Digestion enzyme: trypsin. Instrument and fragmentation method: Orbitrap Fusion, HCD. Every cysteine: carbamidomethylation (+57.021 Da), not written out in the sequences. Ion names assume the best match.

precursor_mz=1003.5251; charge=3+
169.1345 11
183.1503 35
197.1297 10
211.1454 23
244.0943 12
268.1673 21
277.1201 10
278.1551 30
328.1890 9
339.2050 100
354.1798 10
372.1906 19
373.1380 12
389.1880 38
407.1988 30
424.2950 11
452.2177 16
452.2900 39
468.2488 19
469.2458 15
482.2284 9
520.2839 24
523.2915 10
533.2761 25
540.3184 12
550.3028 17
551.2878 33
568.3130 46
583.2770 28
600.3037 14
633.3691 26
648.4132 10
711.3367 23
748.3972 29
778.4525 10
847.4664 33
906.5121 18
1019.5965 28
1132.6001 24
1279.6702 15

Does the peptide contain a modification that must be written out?
Nope.

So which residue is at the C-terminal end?
It is lysine (K).

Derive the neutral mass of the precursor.
3007.553 Da; that is (m/z − 1.00728) times 3.

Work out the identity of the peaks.
278.1551 [y2 +MK] | 407.1988 [y3 +E] | 520.2839 [y4 +I] | 633.3691 [y5 +L] | 748.3972 [y6 +D] | 847.4664 [y7 +V] | 1132.6001 [y10 +EGV] | 1279.6702 [y11 +F] | 372.1906 [b4] | 469.2458 [b5 +P] | 568.3130 [b6 +V] | 778.4525 [b8 +PI] | 906.5121 [b9 +Q] | 1019.5965 [b10 +I] | 389.1880 [y3-H2O] | 354.1798 [b4-H2O] | 452.2177 [b5-NH3] | 550.3028 [b6-H2O] | 551.2878 [b6-NH3] | 540.3184 [a6] | 169.1345 [int(PV-CO)] | 183.1503 [int(PI-CO)] | 197.1297 [int(PV)] | 211.1454 [int(PI)] | 244.0943 [int(DQ)] | 268.1673 [int(PIG)] | 277.1201 [int(FE)] | 328.1890 [int(VDL)] | 339.2050 [int(PIQ)] | 373.1380 [int(EDQ)] | 452.2900 [int(PIQI)] | 468.2488 [int(PIGAE)] | 583.2770 [int(PIGAED)] | 648.4132 [int(PVPIQI)]

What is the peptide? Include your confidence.
* LGSNPVPIQIPIGAEDQFEGVVDLIEMK	99%

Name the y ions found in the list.
y2, y3, y4, y5, y6, y7, y10 and y11.

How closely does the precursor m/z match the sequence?
Calculated m/z: 1003.5265; error: -1.4 ppm.

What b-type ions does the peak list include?
b4, b5, b6, b8, b9 and b10.